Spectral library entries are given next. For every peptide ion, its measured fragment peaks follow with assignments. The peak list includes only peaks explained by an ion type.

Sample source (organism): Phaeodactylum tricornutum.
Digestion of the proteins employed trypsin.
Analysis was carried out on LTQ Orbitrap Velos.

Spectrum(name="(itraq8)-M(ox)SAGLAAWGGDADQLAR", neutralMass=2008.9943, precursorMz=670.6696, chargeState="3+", peaks=[(159.092, 78.7, "W immonium"), (175.119, 26.5, "y1"), (487.301, 17.8, "y4"), (602.326, 7.9, "y5"), (667.335, 36.2, "b4"), (673.361, 21.1, "y6"), (780.420, 31.4, "b5"), (845.413, 28.7, "y8"), (851.458, 39.3, "b6"), (902.431, 100.0, "y9"), (922.493, 47.5, "b7"), (1088.505, 34.0, "y10"), (1159.545, 8.0, "y11")])
Conf.: confident

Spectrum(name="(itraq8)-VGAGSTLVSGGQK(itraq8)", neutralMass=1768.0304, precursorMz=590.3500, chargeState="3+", peaks=[(187.108, 3.5, "int VS"), (290.191, 3.5, "y2²⁺"), (305.209, 11.1, "cleaved tag"), (330.141, 5.5, "int SGGQ"), (338.700, 4.0, "y4-NH3²⁺"), (347.213, 6.8, "y4²⁺"), (390.727, 32.4, "y5²⁺"), (404.278, 15.7, "b1"), (440.263, 18.2, "y6²⁺"), (451.316, 37.2, "y1"), (532.336, 3.9, "b3"), (538.816, 20.1, "y8-NH3²⁺"), (579.375, 12.2, "y2"), (584.348, 11.0, "prec-H2O³⁺"), (636.396, 25.1, "y3"), (676.389, 4.5, "b5"), (693.416, 55.6, "y4"), (759.425, 18.5, "b6-H2O"), (763.414, 3.5, "y5-NH3"), (777.439, 36.1, "b6"), (780.448, 100.0, "y5"), (872.519, 3.8, "b7-H2O"), (879.516, 25.0, "y6"), (890.521, 68.6, "b7"), (989.594, 32.1, "b8"), (1076.625, 6.8, "b9")])
Conf.: confident

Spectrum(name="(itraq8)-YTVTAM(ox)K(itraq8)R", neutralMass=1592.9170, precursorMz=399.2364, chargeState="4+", peaks=[(136.076, 40.2, "Y immonium"), (175.119, 11.5, "y1"), (305.209, 15.9, "cleaved tag"), (381.247, 8.0, "y4-CH4SO²⁺"), (394.732, 11.2, "prec-H2O⁴⁺"), (394.985, 7.7, "prec-H2O⁴⁺ M+1"), (413.248, 24.3, "y4²⁺"), (431.773, 52.0, "y5-CH4SO²⁺"), (440.279, 5.0, "a1"), (463.772, 100.0, "y5²⁺"), (468.273, 36.0, "b1"), (481.306, 16.6, "y6-CH4SO²⁺"), (513.306, 27.7, "y6²⁺"), (531.832, 17.6, "y7-CH4SO²⁺"), (551.308, 13.2, "b2-H2O"), (554.820, 5.0, "y7-H2O²⁺"), (563.830, 25.4, "y7²⁺"), (569.321, 14.4, "b2")])
Conf.: confident

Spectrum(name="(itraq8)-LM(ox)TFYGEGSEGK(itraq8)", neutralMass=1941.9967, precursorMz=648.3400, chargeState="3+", peaks=[(102.055, 19.3, "E immonium"), (136.076, 72.4, "Y immonium"), (145.061, 7.1, "int GS"), (187.071, 19.9, "int GE"), (217.082, 7.9, "int SE"), (244.091, 8.2, "int GEG"), (305.210, 27.6, "cleaved tag"), (350.134, 6.9, "int YGE"), (382.216, 8.0, "y5-H2O²⁺"), (418.294, 55.2, "b1"), (451.315, 41.9, "y1"), (475.250, 6.7, "y7-H2O²⁺"), (501.329, 6.5, "b2-CH4SO"), (508.336, 100.0, "y2"), (565.328, 32.7, "b2"), (637.378, 31.1, "y3"), (666.375, 51.2, "b3"), (724.412, 20.4, "y4"), (749.450, 8.9, "b4-CH4SO"), (763.420, 6.6, "y5-H2O"), (781.432, 43.4, "y5"), (785.450, 9.6, "a4"), (795.431, 6.6, "b4-H2O"), (813.446, 62.1, "b4"), (910.477, 6.3, "y6"), (948.512, 7.2, "a5"), (949.486, 7.5, "y7-H2O"), (967.497, 28.3, "y7"), (976.508, 27.7, "b5"), (1033.530, 24.0, "b6"), (1130.561, 14.4, "y8"), (1162.574, 9.3, "b7")])
Conf.: confident